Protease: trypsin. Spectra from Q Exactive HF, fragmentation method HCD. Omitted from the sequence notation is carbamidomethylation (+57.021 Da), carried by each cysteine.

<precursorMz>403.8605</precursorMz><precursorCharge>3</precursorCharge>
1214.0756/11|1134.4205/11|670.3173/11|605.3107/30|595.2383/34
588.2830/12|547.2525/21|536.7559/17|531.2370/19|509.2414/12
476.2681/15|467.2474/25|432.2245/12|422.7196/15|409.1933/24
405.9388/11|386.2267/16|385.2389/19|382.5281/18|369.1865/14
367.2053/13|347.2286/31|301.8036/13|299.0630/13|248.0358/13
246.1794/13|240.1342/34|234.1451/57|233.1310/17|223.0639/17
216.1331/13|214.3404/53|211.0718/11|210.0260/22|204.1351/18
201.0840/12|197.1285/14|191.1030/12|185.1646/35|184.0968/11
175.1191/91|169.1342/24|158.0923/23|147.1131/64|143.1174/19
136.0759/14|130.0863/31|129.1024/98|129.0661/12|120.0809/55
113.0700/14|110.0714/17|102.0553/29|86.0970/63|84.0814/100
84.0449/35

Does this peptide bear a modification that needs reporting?
Yes, the following: oxidation on M1.

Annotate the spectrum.
147.1131: y1 +K | 234.1451: y2 +S | 347.2286: y3 +L | 476.2681: y4 +E | 605.3107: y5 +E | 367.2053: y6²⁺ +K | 467.2474: y8²⁺ +AE | 129.1024: y1-H2O | 130.0863: y1-NH3 | 216.1331: y2-H2O | 588.2830: y5-NH3 | 422.7196: y7-H2O²⁺ | 382.5281: p-CH4SO³⁺ | 84.0449: imm. E-H2O | 84.0814: imm. K-NH3 | 86.0970: imm. L/I | 102.0553: imm. E

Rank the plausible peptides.
M(ox)EAEKEELSK (confidence 99%)

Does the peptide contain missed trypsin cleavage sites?
1, after K5.